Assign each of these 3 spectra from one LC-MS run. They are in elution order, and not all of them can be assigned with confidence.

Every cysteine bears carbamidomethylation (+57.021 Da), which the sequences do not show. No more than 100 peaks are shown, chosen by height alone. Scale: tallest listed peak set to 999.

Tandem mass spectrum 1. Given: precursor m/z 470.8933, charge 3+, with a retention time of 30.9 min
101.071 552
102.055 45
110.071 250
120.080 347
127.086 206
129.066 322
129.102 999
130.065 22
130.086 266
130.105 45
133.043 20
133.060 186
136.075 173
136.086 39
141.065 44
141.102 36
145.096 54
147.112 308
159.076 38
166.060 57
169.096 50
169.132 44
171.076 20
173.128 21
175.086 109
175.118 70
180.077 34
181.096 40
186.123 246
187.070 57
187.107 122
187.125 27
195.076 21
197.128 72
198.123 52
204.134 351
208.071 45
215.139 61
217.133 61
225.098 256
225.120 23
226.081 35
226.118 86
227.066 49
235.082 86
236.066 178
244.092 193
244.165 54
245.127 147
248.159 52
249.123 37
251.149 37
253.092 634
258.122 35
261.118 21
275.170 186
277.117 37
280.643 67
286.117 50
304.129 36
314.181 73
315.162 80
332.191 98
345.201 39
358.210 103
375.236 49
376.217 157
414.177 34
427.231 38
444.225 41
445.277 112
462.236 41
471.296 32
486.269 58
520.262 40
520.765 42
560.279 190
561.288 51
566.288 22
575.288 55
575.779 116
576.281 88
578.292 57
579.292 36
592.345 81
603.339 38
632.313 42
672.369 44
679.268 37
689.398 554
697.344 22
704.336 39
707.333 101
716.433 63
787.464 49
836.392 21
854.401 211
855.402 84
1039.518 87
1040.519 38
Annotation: y1 147.11; y2 204.13; y3 275.17; y4 376.22; y5 578.29; y6 707.33; y7 854.40; y9 1039.52; y9^2 520.26; b2 129.07; b3 244.09; b7 704.34; y1-H2O 129.10; y1-NH3 130.09; y2-H2O 186.12; y2-NH3 187.11; y4-H2O 358.21; y5-H2O 560.28; y5-H2O^2 280.64; y7-H2O 836.39; y10-H2O^2 575.29; y10-NH3^2 575.78; b3-H2O 226.08; a2 101.07; internal QGK 314.18; internal GKFE 462.24; immonium E 102.06; immonium F 120.08; y1-H2O isotope 130.11; y2-H2O isotope 187.13; y9^2 isotope 520.77; y5-H2O isotope 561.29; y10-NH3^2 isotope 576.28; y5 isotope 579.29; y7 isotope 855.40; y9 isotope 1040.52
Possible identities:
#1 GADQGKFEW(ox)TAGK 90%
Elemental formula: C62H91N17O21; Mass error: +0.4 ppm; Intensity explained: 52%

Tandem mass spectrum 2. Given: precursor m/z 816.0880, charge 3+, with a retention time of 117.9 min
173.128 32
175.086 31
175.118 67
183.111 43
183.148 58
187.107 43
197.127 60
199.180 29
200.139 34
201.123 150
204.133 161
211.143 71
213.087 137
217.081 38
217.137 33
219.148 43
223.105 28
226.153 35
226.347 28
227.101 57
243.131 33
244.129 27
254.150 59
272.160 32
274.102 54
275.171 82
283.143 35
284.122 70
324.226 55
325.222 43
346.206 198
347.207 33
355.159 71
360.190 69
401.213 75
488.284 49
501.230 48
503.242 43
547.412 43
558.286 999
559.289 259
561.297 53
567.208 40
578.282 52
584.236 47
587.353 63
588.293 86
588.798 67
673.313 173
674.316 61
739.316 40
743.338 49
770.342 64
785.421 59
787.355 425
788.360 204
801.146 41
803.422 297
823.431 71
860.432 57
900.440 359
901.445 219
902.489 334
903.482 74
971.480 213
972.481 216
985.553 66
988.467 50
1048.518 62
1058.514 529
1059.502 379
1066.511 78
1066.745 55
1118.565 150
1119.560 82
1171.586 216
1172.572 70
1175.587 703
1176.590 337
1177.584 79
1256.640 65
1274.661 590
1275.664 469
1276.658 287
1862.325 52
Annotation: none made
Possible identities: unidentified

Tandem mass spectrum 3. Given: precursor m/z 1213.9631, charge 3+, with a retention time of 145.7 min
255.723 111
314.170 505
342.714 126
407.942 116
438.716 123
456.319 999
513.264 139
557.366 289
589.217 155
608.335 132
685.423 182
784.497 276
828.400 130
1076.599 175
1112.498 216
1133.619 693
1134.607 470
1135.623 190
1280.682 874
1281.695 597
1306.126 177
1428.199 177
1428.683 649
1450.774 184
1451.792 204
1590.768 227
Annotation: y4 456.32; y5 557.37; y6 685.42; y7 784.50; y9 1076.60; y10 1133.62; y11 1280.68; y13 1450.77; b3 314.17; b25^2 1428.20; b6-H2O 608.34; y11 isotope 1281.70
Possible identities:
#1 EALLQAYNEVVSDKNNVDWAVFGYEVQTPVLK via the M+1 peak 70%
#2 EALLQAYNEVVSDKNN(deam)VDWAVFGYEVQTPVLK 5%
#3 EALLQAYNEVVSDKN(deam)NVDWAVFGYEVQTPVLK 5%
#4 EALLQAYN(deam)EVVSDKNNVDWAVFGYEVQTPVLK 5%
Deamidation and a 13C precursor both add about 1 Da.
Protein match: DBNL (MEDL_67704, A0A8S3VMV7); Protein's organism: Mytilus edulis

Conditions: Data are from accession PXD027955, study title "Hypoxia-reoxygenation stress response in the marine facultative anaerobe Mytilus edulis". The sample was obtained from Mytilus edulis. Experimental condition: material: digestive gland mitochondria; extract: phosphoprotein enrichment; treatment: normoxic control. Proteolytic enzyme: trypsin. Data were collected on Q Exactive.